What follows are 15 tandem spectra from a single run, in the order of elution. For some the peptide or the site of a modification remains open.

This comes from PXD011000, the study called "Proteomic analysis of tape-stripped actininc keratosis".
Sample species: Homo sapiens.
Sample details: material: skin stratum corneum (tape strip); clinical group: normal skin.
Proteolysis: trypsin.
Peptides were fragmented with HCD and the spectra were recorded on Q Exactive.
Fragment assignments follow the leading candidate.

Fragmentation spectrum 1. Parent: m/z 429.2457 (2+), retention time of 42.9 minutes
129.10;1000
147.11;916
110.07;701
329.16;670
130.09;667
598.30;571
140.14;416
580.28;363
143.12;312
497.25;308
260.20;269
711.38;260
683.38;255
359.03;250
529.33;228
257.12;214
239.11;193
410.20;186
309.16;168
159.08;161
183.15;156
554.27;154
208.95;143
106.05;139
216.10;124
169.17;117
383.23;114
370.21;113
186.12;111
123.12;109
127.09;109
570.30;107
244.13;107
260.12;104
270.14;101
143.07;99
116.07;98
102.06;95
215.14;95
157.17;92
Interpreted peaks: 147.11 y1; 260.20 y2; 529.33 y5; 329.16 b2; 497.25 b4; 598.30 b5; 711.38 b6; 129.10 y1-H2O; 130.09 y1-NH3; 580.28 b5-H2O; 570.30 a5; 683.38 a6; 215.14 int. TL; 270.14 int. PAT; 383.23 int. PATL
Leading candidate: [+57.0215]-RDPATLK
Confidence: 0.55
Other contenders: none

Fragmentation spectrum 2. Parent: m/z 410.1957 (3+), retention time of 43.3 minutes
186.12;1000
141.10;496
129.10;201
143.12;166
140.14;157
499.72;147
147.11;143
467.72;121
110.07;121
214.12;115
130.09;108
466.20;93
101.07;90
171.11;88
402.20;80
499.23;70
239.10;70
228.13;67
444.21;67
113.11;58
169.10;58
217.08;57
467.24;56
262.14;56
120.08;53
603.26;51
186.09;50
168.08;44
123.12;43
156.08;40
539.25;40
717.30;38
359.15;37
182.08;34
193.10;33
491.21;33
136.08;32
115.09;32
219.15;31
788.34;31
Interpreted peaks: 147.11 y1; 262.14 y2; 466.20 y4; 603.26 y5; 717.30 y6; 359.15 y6++; 444.21 y8++; 214.12 b2; 129.10 y1-H2O; 130.09 y1-NH3; 539.25 y5-CH4SO; 499.23 y9-H2O++; 499.72 y9-NH3++; 402.20 b8-NH3++; 186.12 a2; 143.12 int. GL-CO; 171.11 int. GL; 186.09 int. QG; 228.13 int. VQ; 101.07 Imm-Q; 110.07 Imm-H
Leading candidate: [+57.0215]-GVQGLNHGM[+15.9949]DK
Confidence: 0.70
Other contenders: none

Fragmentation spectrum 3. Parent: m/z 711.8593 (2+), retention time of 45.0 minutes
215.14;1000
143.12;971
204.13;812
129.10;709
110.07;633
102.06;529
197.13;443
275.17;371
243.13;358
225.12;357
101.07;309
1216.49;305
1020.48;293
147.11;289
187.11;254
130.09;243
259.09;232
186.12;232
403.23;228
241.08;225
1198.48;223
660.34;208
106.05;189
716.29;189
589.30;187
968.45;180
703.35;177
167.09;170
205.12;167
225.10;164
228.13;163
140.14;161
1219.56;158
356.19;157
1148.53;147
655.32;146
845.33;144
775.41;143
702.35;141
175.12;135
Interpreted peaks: 147.11 y1; 204.13 y2; 275.17 y3; 403.23 y4; 589.30 y6; 660.34 y7; 968.45 y9; 655.32 y13++; 356.19 b4; 1020.48 b10; 1148.53 b11; 1219.56 b12; 129.10 y1-H2O; 130.09 y1-NH3; 186.12 y2-H2O; 187.11 y2-NH3; 143.12 a2; 703.35 parent-NH3++; 101.07 Imm-Q; 110.07 Imm-H
Leading candidate: LGQGVNH[+57.0215]AADQAGK
Confidence: 0.65
Other contenders: none

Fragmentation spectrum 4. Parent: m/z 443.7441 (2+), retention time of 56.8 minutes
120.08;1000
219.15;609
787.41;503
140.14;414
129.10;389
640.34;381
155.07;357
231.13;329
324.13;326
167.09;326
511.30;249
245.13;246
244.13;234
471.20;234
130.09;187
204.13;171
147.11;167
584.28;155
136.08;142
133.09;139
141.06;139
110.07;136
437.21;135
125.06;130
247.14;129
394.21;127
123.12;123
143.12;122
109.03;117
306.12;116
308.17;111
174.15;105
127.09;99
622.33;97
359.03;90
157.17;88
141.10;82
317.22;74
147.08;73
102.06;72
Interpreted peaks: 147.11 y1; 204.13 y2; 317.22 y3; 511.30 y4; 640.34 y5; 787.41 y6; 394.21 y6++; 247.14 b2; 129.10 y1-H2O; 130.09 y1-NH3; 622.33 y5-H2O; 219.15 a2; 306.12 int. EH[+57.0215]-H2O; 308.17 int. H[+57.0215]I; 324.13 int. EH[+57.0215]; 437.21 int. EH[+57.0215]I; 471.20 int. FEH[+57.0215]; 584.28 int. FEH[+57.0215]I; 102.06 Imm-E; 110.07 Imm-H; 120.08 Imm-F
Leading candidate: VFEH[+57.0215]IGK
Confidence: 0.75
Other contenders: none

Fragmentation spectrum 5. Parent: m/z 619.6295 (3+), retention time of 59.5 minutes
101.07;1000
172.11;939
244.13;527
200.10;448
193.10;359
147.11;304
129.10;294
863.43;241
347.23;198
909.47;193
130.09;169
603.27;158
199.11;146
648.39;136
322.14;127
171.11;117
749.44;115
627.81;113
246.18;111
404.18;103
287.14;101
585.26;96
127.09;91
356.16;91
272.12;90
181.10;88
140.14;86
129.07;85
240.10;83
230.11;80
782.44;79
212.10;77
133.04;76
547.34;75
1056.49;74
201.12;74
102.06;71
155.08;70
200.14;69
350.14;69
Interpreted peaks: 147.11 y1; 246.18 y2; 347.23 y3; 547.34 y5; 648.39 y6; 749.44 y7; 909.47 y8; 627.81 y11++; 129.07 b1; 200.10 b2; 287.14 b3; 603.27 b6; 129.10 y1-H2O; 130.09 y1-NH3; 356.16 b4-H2O; 585.26 b6-H2O; 101.07 a1; 172.11 a2; 171.11 int. TP-CO; 181.10 int. TP-H2O; 199.11 int. TP; 201.12 int. TV; 212.10 int. QT-H2O; 230.11 int. QT; 404.18 int. SSQT; 133.04 Imm-C(cam)
Leading candidate: [+57.0215]-AASSQTPTM[+15.9949]C[+57.0215]TTTVTVK
Confidence: 0.85
Other contenders: none
PTMs: carbamidomethylation on the N-terminus, oxidation on M9 and carbamidomethylation on C10
Theoretical neutral mass: 1855.8656 Da
Precursor error: +0.6 ppm
From protein: Desmocollin-1 (DSC1, Q08554)

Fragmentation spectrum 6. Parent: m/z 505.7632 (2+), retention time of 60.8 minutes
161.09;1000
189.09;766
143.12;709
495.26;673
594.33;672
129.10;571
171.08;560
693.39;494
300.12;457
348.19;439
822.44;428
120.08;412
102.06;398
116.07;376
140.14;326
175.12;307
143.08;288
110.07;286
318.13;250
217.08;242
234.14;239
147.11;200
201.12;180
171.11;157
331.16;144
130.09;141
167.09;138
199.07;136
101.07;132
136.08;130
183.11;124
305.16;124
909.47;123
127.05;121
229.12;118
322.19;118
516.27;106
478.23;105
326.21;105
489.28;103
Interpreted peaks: 147.11 y1; 234.14 y2; 348.19 y3; 495.26 y4; 594.33 y5; 693.39 y6; 822.44 y7; 909.47 y8; 189.09 b2; 318.13 b3; 516.27 b5; 129.10 y1-H2O; 130.09 y1-NH3; 331.16 y3-NH3; 478.23 y4-NH3; 171.08 b2-H2O; 300.12 b3-H2O; 161.09 a2; 199.07 int. SE-H2O; 201.12 int. EV-CO; 217.08 int. SE; 229.12 int. EV; 102.06 Imm-E; 120.08 Imm-F
Leading candidate: TSEVVFNSK
Confidence: 0.99
Other contenders: none
PTMs: none
Theoretical neutral mass: 1009.5080 Da
Precursor error: +3.8 ppm
From protein: Galectin-7 (LGALS7, P47929)

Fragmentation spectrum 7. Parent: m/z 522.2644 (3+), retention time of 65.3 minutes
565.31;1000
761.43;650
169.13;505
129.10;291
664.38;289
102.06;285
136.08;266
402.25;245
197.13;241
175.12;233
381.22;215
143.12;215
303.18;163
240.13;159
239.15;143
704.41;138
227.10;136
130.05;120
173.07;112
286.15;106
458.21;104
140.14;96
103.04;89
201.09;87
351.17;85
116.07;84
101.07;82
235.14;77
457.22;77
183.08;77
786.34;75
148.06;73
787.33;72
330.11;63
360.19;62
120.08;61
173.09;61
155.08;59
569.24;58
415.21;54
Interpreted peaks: 175.12 y1; 303.18 y2; 402.25 y3; 565.31 y4; 664.38 y5; 761.43 y6; 381.22 y6++; 286.15 y2-NH3; 239.15 b2-H2O; 240.13 b2-NH3; 120.08 b2-H2O++; 457.22 b3-H2O; 458.21 b3-NH3; 786.34 b6-H2O; 787.33 b6-NH3; 101.07 a1; 169.13 int. PV-CO; 173.09 int. EA-CO; 183.08 int. EA-H2O; 197.13 int. PV; 201.09 int. EA; 227.10 int. EP; 360.19 int. PVY; 102.06 Imm-E; 136.08 Imm-Y
Leading candidate: QKW[+31.9898]EAEPVYVQR
Confidence: 0.90
Other contenders: none
PTMs: dioxidation on W3
Theoretical neutral mass: 1563.7682 Da
Precursor error: +2.1 ppm
From protein: Zinc-alpha-2-glycoprotein (AZGP1, P25311)

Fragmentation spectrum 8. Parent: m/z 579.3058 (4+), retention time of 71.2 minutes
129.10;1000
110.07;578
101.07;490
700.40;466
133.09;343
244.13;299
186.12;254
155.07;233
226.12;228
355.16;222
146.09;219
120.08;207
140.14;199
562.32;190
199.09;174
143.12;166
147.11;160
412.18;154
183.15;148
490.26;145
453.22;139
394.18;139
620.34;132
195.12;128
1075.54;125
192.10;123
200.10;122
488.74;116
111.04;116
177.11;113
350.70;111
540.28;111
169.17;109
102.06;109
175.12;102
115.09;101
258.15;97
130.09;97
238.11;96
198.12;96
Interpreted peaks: 147.11 y1; 490.26 y4; 700.40 y6; 350.70 y6++; 620.34 y11++; 200.10 b2; 394.18 b3; 453.22 b7++; 488.74 b8++; 1075.54 b9; 129.10 y1-H2O; 130.09 y1-NH3; 258.15 y2-NH3; 355.16 int. PQE; 412.18 int. PQEG; 540.28 int. PQEGK; 101.07 Imm-Q; 102.06 Imm-E; 110.07 Imm-H; 120.08 Imm-F
Leading candidate: AQH[+57.0215]VFQHAVPQEGKPITNQK
Confidence: 0.30
Other contenders: [+57.0215]-AQHVFQHAVPQEGKPITNQK 0.05

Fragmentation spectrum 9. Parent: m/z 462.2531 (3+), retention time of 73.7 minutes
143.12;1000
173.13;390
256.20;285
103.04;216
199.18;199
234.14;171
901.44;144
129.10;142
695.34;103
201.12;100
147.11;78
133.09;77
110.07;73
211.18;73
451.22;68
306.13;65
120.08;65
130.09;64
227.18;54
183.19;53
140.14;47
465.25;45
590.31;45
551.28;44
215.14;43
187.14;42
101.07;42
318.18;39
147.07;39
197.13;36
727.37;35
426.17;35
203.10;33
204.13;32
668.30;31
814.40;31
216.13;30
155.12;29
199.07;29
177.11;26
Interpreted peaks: 147.11 y1; 234.14 y2; 590.31 y5; 727.37 y6; 814.40 y7; 901.44 y8; 451.22 y8++; 551.28 y10++; 129.10 y1-H2O; 130.09 y1-NH3; 216.13 y2-H2O; 143.12 a1; 256.20 a2; 173.13 int. TV-CO; 187.14 int. LT-CO; 197.13 int. LT-H2O; 201.12 int. TV; 215.14 int. LT; 426.17 int. SSHN; 110.07 Imm-H
Leading candidate: [+57.0215]-LLTVSSHNLESK
Confidence: 0.70
Other contenders: none

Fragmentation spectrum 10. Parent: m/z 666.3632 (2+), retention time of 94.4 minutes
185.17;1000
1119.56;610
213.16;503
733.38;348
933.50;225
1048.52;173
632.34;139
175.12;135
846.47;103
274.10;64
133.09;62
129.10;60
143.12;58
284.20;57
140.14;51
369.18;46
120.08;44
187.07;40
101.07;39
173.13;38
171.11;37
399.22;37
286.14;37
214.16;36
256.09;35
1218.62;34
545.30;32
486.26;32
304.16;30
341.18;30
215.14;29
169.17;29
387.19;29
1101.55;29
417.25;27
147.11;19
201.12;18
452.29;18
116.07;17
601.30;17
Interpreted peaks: 147.11 y1; 846.47 y7; 933.50 y8; 1048.52 y9; 1119.56 y10; 213.16 b2; 284.20 b3; 399.22 b4; 486.26 b5; 129.10 y1-H2O; 1101.55 y10-H2O; 185.17 a2; 173.13 int. SL-CO; 187.07 int. AD; 201.12 int. SL; 256.09 int. ADS-H2O; 274.10 int. ADS; 369.18 int. SLE[+57.0215]-H2O; 387.19 int. SLE[+57.0215]; 101.07 Imm-Q
Leading candidate: VLADSSLE[+57.0215]GQKK
Confidence: 0.25
Other contenders: VLADSSLEGQK[+57.0215]K 0.10

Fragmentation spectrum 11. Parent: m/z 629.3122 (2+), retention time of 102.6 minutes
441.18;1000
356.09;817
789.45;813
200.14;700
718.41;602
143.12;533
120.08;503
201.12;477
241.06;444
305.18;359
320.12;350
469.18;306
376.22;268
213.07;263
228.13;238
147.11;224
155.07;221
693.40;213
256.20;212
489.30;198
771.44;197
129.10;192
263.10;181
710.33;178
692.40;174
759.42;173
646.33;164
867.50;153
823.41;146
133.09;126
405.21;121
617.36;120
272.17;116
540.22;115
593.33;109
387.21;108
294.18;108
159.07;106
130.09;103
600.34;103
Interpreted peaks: 147.11 y1; 305.18 y3; 376.22 y4; 489.30 y5; 617.36 y6; 718.41 y7; 789.45 y8; 241.06 b2; 356.09 b3; 469.18 b4; 540.22 b5; 129.10 y1-H2O; 130.09 y1-NH3; 600.34 y6-NH3; 771.44 y8-H2O; 213.07 a2; 441.18 a4
Leading candidate: C[+39.9949]PDIATQLAGTK
Confidence: 0.75
Other contenders: none

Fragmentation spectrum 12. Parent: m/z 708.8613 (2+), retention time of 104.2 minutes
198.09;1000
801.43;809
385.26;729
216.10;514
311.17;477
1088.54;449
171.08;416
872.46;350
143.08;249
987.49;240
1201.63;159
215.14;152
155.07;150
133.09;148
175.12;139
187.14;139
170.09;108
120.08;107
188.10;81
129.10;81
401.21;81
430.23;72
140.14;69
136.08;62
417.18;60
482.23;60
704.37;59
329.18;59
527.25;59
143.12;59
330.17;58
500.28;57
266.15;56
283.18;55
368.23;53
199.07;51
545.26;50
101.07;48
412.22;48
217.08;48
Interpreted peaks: 175.12 y1; 385.26 y3; 500.28 y4; 704.37 y6; 801.43 y7; 872.46 y8; 987.49 y9; 1088.54 y10; 1201.63 y11; 216.10 b2; 329.18 b3; 430.23 b4; 545.26 b5; 368.23 y3-NH3; 198.09 b2-H2O; 311.17 b3-H2O; 412.22 b4-H2O; 527.25 b5-H2O; 188.10 a2; 187.14 int. TI-CO; 199.07 int. TD-H2O; 215.14 int. TI; 217.08 int. TD; 330.17 int. ITD; 417.18 int. PGFD; 120.08 Imm-F
Leading candidate: [+57.0215]-GTITDAPGFDPLR
Confidence: 0.70
Other contenders: none

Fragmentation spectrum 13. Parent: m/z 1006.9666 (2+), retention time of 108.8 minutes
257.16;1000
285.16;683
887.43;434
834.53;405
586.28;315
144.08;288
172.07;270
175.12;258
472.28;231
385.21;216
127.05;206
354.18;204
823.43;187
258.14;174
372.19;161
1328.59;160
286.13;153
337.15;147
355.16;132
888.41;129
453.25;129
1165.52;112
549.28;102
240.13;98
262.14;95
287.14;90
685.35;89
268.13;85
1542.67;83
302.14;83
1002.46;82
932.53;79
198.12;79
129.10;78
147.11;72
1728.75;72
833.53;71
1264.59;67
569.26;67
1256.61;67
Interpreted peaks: 147.11 y1; 262.14 y2; 472.28 y4; 887.43 y8; 1002.46 y9; 1165.52 y10; 1328.59 y11; 1542.67 y13; 172.07 b1; 285.16 b2; 372.19 b3; 586.28 b5; 685.35 b6; 129.10 y1-H2O; 823.43 y8-CH4SO; 1264.59 y11-CH4SO; 268.13 b2-NH3; 354.18 b3-H2O; 355.16 b3-NH3; 453.25 b4-H2O; 569.26 b5-NH3; 144.08 a1; 257.16 a2; 302.14 int. SVD
Leading candidate: [+57.0215]-NLSVDVYYDPM[+15.9949]GNPLDK
Confidence: 0.80
Other contenders: none

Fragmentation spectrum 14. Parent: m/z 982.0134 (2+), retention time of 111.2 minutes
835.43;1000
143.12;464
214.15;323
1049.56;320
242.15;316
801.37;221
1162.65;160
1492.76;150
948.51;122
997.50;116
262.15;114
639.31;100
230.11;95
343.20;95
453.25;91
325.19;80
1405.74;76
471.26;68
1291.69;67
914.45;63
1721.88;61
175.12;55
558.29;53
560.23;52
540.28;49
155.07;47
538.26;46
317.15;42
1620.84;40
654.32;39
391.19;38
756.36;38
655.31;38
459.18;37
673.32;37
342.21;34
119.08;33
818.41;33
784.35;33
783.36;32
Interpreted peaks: 175.12 y1; 262.15 y2; 391.19 y3; 538.26 y4; 639.31 y5; 835.43 y7; 948.51 y8; 1049.56 y9; 1162.65 y10; 1291.69 y11; 1405.74 y12; 1492.76 y13; 1721.88 y15; 242.15 b2; 343.20 b3; 471.26 b4; 558.29 b5; 801.37 b7; 914.45 b8; 818.41 y7-NH3; 325.19 b3-H2O; 453.25 b4-H2O; 540.28 b5-H2O; 654.32 b6-H2O; 655.31 b6-NH3; 783.36 b7-H2O; 784.35 b7-NH3; 997.50 b9-H2O; 143.12 a1; 214.15 a2; 230.11 int. TQ; 317.15 int. TQS; 459.18 int. QSNE
Leading candidate: [+57.0215]-LATQSNEITIPVTFESR
Confidence: 0.55
Other contenders: none

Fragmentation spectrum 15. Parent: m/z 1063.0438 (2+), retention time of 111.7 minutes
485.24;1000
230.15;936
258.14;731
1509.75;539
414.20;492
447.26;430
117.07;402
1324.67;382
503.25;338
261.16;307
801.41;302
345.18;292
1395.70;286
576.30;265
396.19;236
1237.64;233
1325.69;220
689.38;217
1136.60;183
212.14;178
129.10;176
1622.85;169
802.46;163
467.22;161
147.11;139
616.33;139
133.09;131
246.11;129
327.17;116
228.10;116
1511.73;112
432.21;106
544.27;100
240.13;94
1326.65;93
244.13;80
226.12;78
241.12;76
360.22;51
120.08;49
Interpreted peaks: 147.11 y1; 261.16 y2; 360.22 y3; 447.26 y4; 576.30 y5; 689.38 y6; 1136.60 y10; 1237.64 y11; 1324.67 y12; 1395.70 y13; 1509.75 y14; 1622.85 y15; 258.14 b2; 345.18 b3; 432.21 b4; 503.25 b5; 616.33 b6; 801.41 b8; 129.10 y1-H2O; 244.13 y2-NH3; 240.13 b2-H2O; 327.17 b3-H2O; 414.20 b4-H2O; 485.24 b5-H2O; 117.07 a1; 230.15 a2; 228.10 int. SSA-H2O; 246.11 int. SSA
Leading candidate: [+57.0215]-SLSSAINASTGNYLLESVNK
Confidence: 0.70
Other contenders: none